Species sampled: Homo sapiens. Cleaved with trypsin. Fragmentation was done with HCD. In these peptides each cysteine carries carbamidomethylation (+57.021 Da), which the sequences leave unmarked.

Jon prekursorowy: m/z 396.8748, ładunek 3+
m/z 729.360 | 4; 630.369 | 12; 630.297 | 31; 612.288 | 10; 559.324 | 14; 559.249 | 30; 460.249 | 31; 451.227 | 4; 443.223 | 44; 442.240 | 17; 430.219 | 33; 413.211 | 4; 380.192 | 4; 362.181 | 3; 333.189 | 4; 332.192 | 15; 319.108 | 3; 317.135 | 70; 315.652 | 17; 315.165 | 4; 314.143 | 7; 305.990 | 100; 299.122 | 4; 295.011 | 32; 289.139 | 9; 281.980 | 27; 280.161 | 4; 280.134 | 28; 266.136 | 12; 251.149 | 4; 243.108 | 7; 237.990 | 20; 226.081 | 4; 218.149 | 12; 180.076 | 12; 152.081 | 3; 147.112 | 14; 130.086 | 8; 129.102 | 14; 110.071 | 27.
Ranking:
1. [+42.0106]-HHLEAVQNAK (99%)
Mods: acetylation on the N-terminus | Molecular formula: C51H81N17O16 | Theoretical neutral mass: 1187.6047 Da | Mass error: -1.8 ppm | Cleavages seen: 9 of 9 | Protein match: Bridging integrator 2 (BIN2, Q9UBW5) | Protein positions: 154-163 | Organism: Homo sapiens | Order not fixed by the main ion series: none
Annotation:
| m/z | ion |
|---|---|
| 317.135 | b2 |
| 443.223 | y4-NH3 |
| 430.219 | b3 |
| 630.297 | b5 |
| 460.249 | y4 |
| 280.134 | b4++ |
| 110.071 | imm. H |
| 442.240 | y4-H2O |
| 315.652 | b5++ |
| 332.192 | y3 |
| 129.102 | y1-H2O |
| 559.324 | y5 |
| 147.112 | y1 |
| 180.076 | b1 |
| 218.149 | y2 |
| 612.288 | b5-H2O |
| 289.139 | a2 |
| 130.086 | y1-NH3 |
| 243.108 | QN internal |
| 314.143 | QNA internal |
| 451.227 | HLEA internal |
| 380.192 | HLE internal |
| 413.211 | AVQN internal |
| 251.149 | HL internal |
| 315.165 | y3-NH3 |
| 280.161 | y5++ |
| 729.360 | b6 |
| 299.122 | b2-H2O |
| 362.181 | HLE-H2O internal |
| 152.081 | a1 |